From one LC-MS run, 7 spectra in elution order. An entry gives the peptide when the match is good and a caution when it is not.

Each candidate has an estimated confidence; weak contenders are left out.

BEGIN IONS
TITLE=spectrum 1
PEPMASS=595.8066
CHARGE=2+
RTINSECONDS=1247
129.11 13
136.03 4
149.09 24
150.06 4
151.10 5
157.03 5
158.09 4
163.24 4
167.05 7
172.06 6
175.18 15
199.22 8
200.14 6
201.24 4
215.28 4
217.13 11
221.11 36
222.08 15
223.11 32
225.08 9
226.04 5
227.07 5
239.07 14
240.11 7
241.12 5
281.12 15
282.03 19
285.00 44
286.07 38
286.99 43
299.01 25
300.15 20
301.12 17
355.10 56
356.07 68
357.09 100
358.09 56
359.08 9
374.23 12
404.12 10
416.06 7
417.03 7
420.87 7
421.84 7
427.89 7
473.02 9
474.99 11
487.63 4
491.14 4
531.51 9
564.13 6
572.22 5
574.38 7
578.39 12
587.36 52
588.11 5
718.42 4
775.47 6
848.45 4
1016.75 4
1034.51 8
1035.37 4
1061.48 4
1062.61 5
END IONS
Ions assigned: no ion series assigned
Assignment: unknown

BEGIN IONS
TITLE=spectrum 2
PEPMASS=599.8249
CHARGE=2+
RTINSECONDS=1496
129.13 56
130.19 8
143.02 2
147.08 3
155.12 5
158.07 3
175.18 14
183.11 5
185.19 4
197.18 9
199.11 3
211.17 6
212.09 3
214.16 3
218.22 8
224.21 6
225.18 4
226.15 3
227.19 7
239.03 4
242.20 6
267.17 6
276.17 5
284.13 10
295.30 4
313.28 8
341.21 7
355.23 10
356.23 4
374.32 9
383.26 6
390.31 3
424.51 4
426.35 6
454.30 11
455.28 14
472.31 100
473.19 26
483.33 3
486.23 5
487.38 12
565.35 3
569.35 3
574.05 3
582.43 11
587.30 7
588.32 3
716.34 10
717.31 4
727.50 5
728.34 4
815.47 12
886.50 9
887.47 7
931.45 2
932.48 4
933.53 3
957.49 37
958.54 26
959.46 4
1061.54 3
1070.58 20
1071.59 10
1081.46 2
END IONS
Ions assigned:
158.07  y1-NH3
175.18  y1
214.16  a2
224.21  b2-H2O
242.20  b2
295.30  b3-H2O
313.28  b3
454.30  y4-H2O
455.28  y4-NH3
472.31  y4
473.19  y4 iso1
483.33  b5
569.35  y5-H2O
587.30  y5
588.32  y5 iso1
716.34  y6
717.31  y6 iso1
727.50  b7
815.47  y7
886.50  y8
957.49  y9
958.54  y9 iso1
1070.58  y10
1071.59  y10 iso1
Assignment: KLAAVEDPAER [confident, 99%]
Mods: none
Molecular formula: C51H87N15O18
Calculated mass: 1197.6354 Da
Taxon: Mycolicibacterium smegmatis
Residues the ladder does not order: P8-E10

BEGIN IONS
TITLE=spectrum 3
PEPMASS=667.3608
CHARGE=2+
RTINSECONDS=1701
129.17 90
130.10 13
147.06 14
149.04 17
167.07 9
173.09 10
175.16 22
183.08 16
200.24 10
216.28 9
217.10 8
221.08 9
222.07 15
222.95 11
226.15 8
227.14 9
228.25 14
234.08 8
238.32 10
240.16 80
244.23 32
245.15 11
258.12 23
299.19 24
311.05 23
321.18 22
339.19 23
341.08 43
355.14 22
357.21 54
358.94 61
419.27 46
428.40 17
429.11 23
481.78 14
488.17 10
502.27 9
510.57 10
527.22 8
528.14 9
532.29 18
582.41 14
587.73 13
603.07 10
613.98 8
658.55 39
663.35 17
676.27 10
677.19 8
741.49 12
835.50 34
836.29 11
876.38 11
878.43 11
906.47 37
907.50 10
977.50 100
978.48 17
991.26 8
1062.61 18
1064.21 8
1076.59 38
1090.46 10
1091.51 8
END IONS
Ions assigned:
129.17  y1-H2O
147.06  y1
234.08  y2
240.16  b2-H2O
258.12  b2
339.19  b3-H2O
357.21  b3
419.27  y4
532.29  y5
603.07  y12++
658.55  precursor-H2O++
663.35  y6
835.50  y8
906.47  y9
907.50  y9 iso1
977.50  y10
978.48  y10 iso1
1076.59  y11
Assignment: EKVAAATMLGQSK [confident, 98%]
Mods: none
Molecular formula: C56H100N16O19S
Calculated mass: 1332.7071 Da
Taxon: Mycolicibacterium smegmatis
Residues the ladder does not order: A6-T7, G10-Q11

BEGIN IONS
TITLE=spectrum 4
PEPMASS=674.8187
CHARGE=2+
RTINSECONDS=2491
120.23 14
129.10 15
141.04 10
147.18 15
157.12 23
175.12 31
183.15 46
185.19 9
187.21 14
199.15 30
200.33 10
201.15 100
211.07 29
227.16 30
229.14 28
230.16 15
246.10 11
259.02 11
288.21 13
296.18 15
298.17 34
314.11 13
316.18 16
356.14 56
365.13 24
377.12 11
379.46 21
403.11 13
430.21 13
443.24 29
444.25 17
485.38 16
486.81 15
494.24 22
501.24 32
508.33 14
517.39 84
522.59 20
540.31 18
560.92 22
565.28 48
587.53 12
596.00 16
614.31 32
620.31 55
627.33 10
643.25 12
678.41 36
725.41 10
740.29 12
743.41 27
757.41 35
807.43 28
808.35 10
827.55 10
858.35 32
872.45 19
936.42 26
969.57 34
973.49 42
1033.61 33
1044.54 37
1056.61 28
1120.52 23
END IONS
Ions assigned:
129.10  y1-H2O
147.18  y1
201.15  a2
211.07  b2-H2O
229.14  b2
288.21  a3
298.17  b3-H2O
316.18  b3
365.13  y3
494.24  y4
517.39  y9++
560.92  y10++
565.28  y5
678.41  y6
807.43  y7
808.35  y7 iso1
936.42  y8
1033.61  y9
1120.52  y10
Assignment: EVSPEEIAEAM[+15.9949]K [confident, 99%]
Mods: oxidation on M11
Molecular formula: C56H93N13O23S
Calculated mass: 1347.6228 Da
Taxon: Mycolicibacterium smegmatis
Residues the ladder does not order: E1-V2, A10-M11

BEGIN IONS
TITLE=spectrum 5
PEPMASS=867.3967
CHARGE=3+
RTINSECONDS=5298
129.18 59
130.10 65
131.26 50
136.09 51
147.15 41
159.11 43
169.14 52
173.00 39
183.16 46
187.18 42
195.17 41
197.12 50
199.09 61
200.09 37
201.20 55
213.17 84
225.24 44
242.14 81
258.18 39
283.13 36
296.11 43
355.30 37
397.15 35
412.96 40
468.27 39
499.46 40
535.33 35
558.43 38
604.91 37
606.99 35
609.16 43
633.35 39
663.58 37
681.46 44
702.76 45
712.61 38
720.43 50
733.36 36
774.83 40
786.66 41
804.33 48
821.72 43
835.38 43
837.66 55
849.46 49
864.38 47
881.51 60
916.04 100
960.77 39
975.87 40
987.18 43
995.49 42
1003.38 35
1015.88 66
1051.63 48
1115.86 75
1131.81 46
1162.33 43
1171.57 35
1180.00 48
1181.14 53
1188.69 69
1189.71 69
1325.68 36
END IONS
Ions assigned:
242.14  b2
633.35  y5
663.58  y11++
835.38  y14++
881.51  y7
1115.86  y19++
1131.81  y9
1162.33  b10
1180.00  y20++
1188.69  y10
1325.68  y11
Assignment: IQEEDDAMDDLHGHLFTVLMDR [fairly confident, 90%]
Mods: none
Molecular formula: C110H170N30O39S2
Calculated mass: 2599.1683 Da
Taxon: Mycolicibacterium smegmatis
Residues the ladder does not order: I1-Q2, E4-M8, H14-L15, F16-T17, V18-R22

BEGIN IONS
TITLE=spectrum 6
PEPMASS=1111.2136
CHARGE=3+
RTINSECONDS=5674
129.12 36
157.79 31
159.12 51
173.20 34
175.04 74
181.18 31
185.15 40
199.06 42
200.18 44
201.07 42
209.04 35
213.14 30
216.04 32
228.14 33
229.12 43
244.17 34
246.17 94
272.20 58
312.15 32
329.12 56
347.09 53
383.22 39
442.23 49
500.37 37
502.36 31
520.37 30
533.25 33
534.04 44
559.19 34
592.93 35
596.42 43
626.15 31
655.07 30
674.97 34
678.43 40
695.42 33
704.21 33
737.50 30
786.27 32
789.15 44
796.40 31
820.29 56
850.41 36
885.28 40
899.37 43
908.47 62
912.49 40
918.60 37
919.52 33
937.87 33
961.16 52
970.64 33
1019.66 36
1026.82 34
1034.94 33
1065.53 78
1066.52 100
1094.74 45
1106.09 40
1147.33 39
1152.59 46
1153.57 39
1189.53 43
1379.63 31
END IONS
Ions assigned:
129.12  y1-H2O
246.17  y2
329.12  b3-H2O
347.09  b3
383.22  y3
442.23  b4-H2O
596.42  y5
695.42  y6
737.50  b13-H2O++
796.40  y7
1065.53  y10
1152.59  y11
1153.57  y11 iso1
1379.63  y25++
Assignment: MNTLDFVDQASLRDDIPTFSPGDTVNVHVK [fairly confident, 90%]
Mods: none
Molecular formula: C145H227N39O49S
Calculated mass: 3330.6191 Da
Taxon: Mycolicibacterium smegmatis
Residues the ladder does not order: M1-T3, L4-D5, F6-F19, P21-D23, N26-V27, V29-K30

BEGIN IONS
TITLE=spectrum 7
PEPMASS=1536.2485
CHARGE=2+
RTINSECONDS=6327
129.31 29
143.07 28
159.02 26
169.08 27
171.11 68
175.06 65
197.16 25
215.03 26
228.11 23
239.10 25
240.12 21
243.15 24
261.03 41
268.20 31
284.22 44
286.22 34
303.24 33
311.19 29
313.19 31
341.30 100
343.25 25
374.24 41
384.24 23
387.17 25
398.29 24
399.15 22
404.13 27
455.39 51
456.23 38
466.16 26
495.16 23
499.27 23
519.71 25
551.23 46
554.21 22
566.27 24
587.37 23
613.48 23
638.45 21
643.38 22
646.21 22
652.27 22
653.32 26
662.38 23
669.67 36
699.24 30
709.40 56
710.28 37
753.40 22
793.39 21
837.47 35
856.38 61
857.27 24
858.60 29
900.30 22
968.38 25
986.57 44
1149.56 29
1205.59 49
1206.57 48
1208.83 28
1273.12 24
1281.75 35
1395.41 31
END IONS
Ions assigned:
143.07  a2
159.02  imm W
171.11  b2
175.06  y1
284.22  b3
286.22  y2-NH3
303.24  y2
341.30  b4
387.17  y3-NH3
404.13  y3
551.23  y4
652.27  y5
709.40  y6
837.47  b9-H2O
856.38  y7
857.27  y7 iso1
968.38  y8-NH3
1205.59  y10
Assignment: AVLGLGTGWFELEHDQLGYEFGTFTQR [fairly confident, 90%]
Mods: none
Molecular formula: C142H203N35O42
Calculated mass: 3070.4825 Da
Taxon: Mycolicibacterium smegmatis
Residues the ladder does not order: A1-V2, L5-L17, G18-E20

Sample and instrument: Sample from Mycolicibacterium smegmatis. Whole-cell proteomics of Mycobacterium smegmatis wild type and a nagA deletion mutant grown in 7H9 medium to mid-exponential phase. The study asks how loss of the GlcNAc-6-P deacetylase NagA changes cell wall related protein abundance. The sample: material: whole cells; medium: Middlebrook 7H9; time: mid-exponential phase (OD600 0.8); genotype: wild type. Protein cleavage by trypsin. Data were collected on Orbitrap Fusion. Expect fragment mass errors of up to 0.5 m/z.